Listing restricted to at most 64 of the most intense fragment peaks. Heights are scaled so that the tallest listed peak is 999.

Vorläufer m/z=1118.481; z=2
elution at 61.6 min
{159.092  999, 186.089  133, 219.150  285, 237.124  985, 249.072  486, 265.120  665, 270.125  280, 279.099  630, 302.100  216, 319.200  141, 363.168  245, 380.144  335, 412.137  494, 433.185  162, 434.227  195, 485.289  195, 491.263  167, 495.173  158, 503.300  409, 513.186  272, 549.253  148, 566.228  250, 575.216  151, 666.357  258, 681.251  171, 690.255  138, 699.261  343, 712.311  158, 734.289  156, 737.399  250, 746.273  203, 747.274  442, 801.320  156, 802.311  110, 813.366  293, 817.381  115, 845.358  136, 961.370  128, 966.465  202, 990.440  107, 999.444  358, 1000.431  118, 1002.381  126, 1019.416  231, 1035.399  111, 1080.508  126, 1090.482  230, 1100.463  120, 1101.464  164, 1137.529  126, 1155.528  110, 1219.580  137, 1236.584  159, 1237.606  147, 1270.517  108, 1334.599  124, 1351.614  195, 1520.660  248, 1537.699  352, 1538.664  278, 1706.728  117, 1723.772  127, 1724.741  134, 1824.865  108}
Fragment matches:
ion	m/z
y2 +DD	249.072
y3 +Y	412.137
y4 +T	513.186
y5 +W	699.261
b4	503.300
b5 +Y	666.357
b6 +A	737.399
b8 +ND	966.465
b9 +N	1080.508
b10 +G	1137.529
b11 +V	1236.584
b12 +D	1351.614
b14 +GE	1537.699
b15 +W	1723.772
y4-H2O	495.173
y5-H2O	681.251
b4-H2O	485.289
b11-NH3	1219.580
b12-NH3	1334.599
b14-NH3	1520.660
b15-NH3	1706.728
a2	219.150
internal AN	186.089
internal TY-CO	237.124
internal TY	265.120
internal YD	279.099
internal DGE	302.100
internal QYA	363.168
internal TYD	380.144
internal KQYA	491.263
internal WTYD	566.228
W immonium	159.092
Top hit: VFKQYANDNGVDGEWTYDD (prob. 99%)
Modifications: none
Molecular formula: C99H134N24O36
Theoretical neutral mass: 2234.9393 Da
Cleavages seen: 12 of 18
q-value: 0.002
Protein match: Immunoglobulin G-binding protein G (spg, P06654)
Residues: 255-273
Taxon: Streptococcus sp.
Neutral mass: 2234.947 Da

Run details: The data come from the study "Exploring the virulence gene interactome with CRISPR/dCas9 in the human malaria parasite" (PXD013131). Sample source (organism): Plasmodium falciparum 3D7. Experimental condition: strain: 3D7. The protease here was trypsin. MS/MS on Q Exactive HF-X, fragmentation by HCD.